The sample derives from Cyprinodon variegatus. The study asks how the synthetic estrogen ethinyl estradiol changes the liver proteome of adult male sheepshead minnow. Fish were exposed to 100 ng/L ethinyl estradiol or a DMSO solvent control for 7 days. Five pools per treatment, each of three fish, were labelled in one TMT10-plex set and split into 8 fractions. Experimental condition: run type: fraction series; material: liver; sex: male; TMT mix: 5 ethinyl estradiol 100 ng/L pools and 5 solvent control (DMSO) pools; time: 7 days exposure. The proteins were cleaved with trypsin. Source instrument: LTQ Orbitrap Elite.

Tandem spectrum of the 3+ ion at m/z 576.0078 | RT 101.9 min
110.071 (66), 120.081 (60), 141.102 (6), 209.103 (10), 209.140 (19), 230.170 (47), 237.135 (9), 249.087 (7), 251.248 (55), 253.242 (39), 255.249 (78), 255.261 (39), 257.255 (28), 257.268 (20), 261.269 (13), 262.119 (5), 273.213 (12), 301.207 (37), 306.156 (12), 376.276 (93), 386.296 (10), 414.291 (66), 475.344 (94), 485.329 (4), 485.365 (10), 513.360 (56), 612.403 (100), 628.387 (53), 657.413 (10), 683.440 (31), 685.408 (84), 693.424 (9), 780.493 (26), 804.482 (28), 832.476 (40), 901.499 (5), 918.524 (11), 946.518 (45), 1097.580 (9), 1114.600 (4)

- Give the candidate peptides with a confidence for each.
  (+229.16)-ALVN(+0.98)GFNPAHVK(+229.16) [99%]

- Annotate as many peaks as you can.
  H immonium = 110.071, F immonium = 120.081, internal AH = 209.103, internal HV-CO = 209.140, tag ion = 230.170, internal HV = 237.135, internal FN = 262.119, a1 = 273.213, b1 = 301.207, internal PAH = 306.156, y1 = 376.276, a2 = 386.296, b2 = 414.291, y2 = 475.344, a3 = 485.365, b3 = 513.360, y3 = 612.403, b4 = 628.387, a5 = 657.413, y4 = 683.440, b5 = 685.408, y5 = 780.493, a6 = 804.482, b6 = 832.476, a7 = 918.524, b7 = 946.518, b9-NH3 = 1097.580, b9 = 1114.600

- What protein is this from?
  Methanethiol oxidase (A0A3Q2CXJ8), residues 208 to 219.

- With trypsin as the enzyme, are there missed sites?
  No missed cleavages.